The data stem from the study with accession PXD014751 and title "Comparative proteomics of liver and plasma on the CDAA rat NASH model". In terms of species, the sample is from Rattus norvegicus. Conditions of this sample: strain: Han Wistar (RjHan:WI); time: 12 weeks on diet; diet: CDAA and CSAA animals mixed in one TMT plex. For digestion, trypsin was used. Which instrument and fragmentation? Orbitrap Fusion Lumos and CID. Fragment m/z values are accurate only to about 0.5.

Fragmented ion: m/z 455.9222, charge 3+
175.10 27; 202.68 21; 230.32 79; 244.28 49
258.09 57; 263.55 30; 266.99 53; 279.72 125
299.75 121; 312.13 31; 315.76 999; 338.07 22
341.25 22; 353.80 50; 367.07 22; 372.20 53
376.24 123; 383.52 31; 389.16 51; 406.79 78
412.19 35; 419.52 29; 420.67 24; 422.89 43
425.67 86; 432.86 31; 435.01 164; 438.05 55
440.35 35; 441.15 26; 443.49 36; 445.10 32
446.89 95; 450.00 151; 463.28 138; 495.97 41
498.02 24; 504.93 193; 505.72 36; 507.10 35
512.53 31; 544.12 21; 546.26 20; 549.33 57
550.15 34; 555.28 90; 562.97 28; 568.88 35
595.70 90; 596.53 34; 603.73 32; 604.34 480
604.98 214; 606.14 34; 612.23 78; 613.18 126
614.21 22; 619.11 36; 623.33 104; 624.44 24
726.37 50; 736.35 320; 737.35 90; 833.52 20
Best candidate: [TMT6plex]-REDLC[Carbamidomethyl]SK[TMT6plex] (98%)
Calculated mass: 1364.7488 Da | Precursor mass error: -2.9 ppm | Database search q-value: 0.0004 | Source protein: Proteasome activator complex subunit 1 (Psme1, Q63797) | Precursor neutral mass: 1364.745 Da | Order not shown by the fragments: R1-D3
Labelled peaks:
315.76 → b3^2
376.24 → y1
450.00 → p-H2O^3
463.28 → y2
613.18 → b3-NH3
614.21 → b3-NH3+i
623.33 → y3
624.44 → y3+i
736.35 → y4
737.35 → y4+i